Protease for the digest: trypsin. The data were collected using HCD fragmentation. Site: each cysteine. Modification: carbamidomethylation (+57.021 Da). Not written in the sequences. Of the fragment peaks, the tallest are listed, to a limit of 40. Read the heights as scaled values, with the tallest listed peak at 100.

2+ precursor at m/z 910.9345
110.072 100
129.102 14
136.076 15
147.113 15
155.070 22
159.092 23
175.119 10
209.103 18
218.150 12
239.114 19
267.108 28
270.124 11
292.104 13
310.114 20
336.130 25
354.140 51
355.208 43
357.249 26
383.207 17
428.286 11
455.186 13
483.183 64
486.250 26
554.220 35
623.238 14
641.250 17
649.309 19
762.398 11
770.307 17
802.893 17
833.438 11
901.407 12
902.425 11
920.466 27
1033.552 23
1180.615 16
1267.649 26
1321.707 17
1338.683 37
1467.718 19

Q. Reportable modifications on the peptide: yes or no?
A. No, none to report.

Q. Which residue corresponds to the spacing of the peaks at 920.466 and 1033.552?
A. The observed gap, 113.086, agrees with the residue mass of leucine or isoleucine (L/I), 113.084.

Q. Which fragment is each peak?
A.
147.11	y1
218.15	y2
355.21	y3
486.25	y4
649.31	y5
762.40	y6
833.44	y7
920.47	y8
1033.55	y9
1180.62	y10
1267.65	y11
1338.68	y12
1467.72	y13
802.89	y14++
354.14	b3
483.18	b4
554.22	b5
641.25	b6
901.41	b8
129.10	y1-H2O
336.13	b3-H2O
623.24	b6-H2O
770.31	b7-H2O
455.19	a4
902.43	prec-NH3++
209.10	HA internal
239.11	TH internal
267.11	HE internal
110.07	imm(H)
136.08	imm(Y)

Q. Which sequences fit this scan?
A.
1. DTHEASFLSALYMHAK, probability 0.99

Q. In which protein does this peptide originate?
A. Fibrous sheath-interacting protein 2 (FSIP2, Q5CZC0), residues 1629 to 1644.

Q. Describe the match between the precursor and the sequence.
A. By calculation the m/z is 910.9354, which means an error of -1.0 ppm.

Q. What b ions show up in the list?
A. b3, b4, b5, b6 and b8.

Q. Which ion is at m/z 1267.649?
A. At m/z 1267.649: y11, corresponding to the last 11 residues (SFLSALYMHAK), charge 1+.